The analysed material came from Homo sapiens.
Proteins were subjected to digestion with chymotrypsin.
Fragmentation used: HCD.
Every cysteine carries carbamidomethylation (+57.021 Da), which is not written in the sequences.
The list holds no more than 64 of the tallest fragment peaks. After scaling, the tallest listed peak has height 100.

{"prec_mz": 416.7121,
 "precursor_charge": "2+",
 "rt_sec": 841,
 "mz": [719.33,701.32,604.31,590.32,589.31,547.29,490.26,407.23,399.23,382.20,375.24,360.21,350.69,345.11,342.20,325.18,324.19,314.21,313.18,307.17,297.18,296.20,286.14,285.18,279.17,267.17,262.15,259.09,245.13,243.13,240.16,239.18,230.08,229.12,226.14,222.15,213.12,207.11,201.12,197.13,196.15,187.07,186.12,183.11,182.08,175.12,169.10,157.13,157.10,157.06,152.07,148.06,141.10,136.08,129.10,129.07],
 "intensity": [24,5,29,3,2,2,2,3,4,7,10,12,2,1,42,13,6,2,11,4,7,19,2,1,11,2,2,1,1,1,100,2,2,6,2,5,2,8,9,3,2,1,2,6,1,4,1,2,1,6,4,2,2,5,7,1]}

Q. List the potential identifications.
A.
1. LDNDLSR, 0.90
2. LDGGDLSR, 0.05
Different peptides fit this precursor.

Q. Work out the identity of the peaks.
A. {"y_1": 175.12, "a_2": 201.12, "b_2": 229.12, "y_2-NH3": 245.13, "y_2": 262.15, "DND internal": 345.11, "y_3": 375.24, "y_4": 490.26, "y_5": 604.31, "y_6-H2O": 701.32, "y_6": 719.33}

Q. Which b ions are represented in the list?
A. b2.

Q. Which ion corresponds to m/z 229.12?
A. The signal at m/z 229.12 is annotated b_2: the first 2 residues (LD), charge 1+.

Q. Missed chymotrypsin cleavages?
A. 2 (after L1 and L5).

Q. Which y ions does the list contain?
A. y1, y2, y3, y4, y5 and y6.